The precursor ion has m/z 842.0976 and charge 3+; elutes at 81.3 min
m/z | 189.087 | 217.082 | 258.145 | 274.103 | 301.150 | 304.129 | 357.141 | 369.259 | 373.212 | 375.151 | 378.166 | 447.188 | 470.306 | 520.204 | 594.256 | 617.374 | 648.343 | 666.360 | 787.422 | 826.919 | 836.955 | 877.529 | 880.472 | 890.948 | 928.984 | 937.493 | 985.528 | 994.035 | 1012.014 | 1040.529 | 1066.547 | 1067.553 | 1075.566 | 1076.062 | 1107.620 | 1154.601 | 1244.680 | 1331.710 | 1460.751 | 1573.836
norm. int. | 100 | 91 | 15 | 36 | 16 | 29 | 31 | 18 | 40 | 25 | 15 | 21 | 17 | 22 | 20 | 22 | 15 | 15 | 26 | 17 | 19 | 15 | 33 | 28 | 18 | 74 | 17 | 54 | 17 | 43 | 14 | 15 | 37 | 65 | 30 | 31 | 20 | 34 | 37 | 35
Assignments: y3 = 369.259 | y4 = 470.306 | y5 = 617.374 | y7 = 877.529 | y9 = 1107.620 | y10 = 1244.680 | y11 = 1331.710 | y11 2+ = 666.360 | y12 = 1460.751 | y13 = 1573.836 | y13 2+ = 787.422 | y14 2+ = 836.955 | y15 2+ = 880.472 | y16 2+ = 937.493 | y17 2+ = 994.035 | y18 2+ = 1075.566 | y20 2+ = 1154.601 | b2 = 217.082 | b3 = 274.103 | b4 = 375.151 | y16-NH3 2+ = 928.984 | y17-NH3 2+ = 985.528 | b4-H2O = 357.141 | b5-H2O = 520.204 | a2 = 189.087 | int. NSV = 301.150 | int. TEF = 378.166 | y18 2+ 13C = 1076.062
Ranked matches:
1. SEGTYLNSVIESHTEFIFTTIK[Label:13C(6)15N(2)] (firm)
PTMs: a heavy SILAC label on K22
Elemental formula: C108[13C]6H174N24[15N]2O38
Monoisotopic mass: 2523.2624 Da
Backbone bonds with an ion: 16 of 21
Precursor neutral mass: 2523.271 Da

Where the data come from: Proteins were proteolysed with trypsin. The measurements used Q Exactive HF as the mass spectrometer and HCD for fragmentation.